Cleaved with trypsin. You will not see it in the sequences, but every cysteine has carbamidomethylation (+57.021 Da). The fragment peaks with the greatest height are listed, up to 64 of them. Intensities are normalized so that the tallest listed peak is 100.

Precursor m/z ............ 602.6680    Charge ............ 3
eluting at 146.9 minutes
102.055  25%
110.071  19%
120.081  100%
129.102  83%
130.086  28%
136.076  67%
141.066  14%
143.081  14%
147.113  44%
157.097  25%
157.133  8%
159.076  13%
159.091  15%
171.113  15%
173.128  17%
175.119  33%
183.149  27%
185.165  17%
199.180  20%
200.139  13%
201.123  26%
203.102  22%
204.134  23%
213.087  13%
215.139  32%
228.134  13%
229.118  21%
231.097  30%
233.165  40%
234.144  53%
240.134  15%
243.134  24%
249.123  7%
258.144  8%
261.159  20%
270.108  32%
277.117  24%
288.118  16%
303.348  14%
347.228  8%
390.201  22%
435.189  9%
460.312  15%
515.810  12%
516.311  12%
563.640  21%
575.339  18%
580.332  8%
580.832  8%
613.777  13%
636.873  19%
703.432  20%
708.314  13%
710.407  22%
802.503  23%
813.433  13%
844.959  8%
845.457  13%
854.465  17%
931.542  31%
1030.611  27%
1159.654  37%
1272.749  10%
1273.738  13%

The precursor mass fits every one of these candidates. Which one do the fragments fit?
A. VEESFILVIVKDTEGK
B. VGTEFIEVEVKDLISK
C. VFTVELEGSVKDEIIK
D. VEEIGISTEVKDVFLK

Candidate B: VGTEFIEVEVKDLISK. Series b and y, matched ions: 3 for A, 17 for B, 2 for C and 3 for D.

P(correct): 99%
Assignments: imm(E) = 102.055, imm(F) = 120.081, a2 = 129.102, y1-NH3 = 130.086, int GT-H2O = 141.066, y1 = 147.113, b2 = 157.097, int GT = 159.076, int IS-CO = 173.128, int IS = 201.123, int TE-CO = 203.102, int TE-H2O = 213.087, int IE-CO = 215.139, int EV = 229.118, int TE = 231.097, int FI-CO = 233.165, y2 = 234.144, b3-H2O = 240.134, int IE = 243.134, int EF-CO = 249.123, b3 = 258.144, int FI = 261.159, int GTE-H2O = 270.108, int EF = 277.117, int GTE = 288.118, y3 = 347.228, int EFI = 390.201, int GTEF = 435.189, y4 = 460.312, y9++ = 515.810, y9++ iso1 = 516.311, y5 = 575.339, y10++ = 580.332, y10++ iso1 = 580.832, y11++ = 636.873, y6 = 703.432, y12++ = 710.407, y7 = 802.503, y15-H2O++ = 844.959, y15-NH3++ = 845.457, y8 = 931.542, y9 = 1030.611, y10 = 1159.654, y11 = 1272.749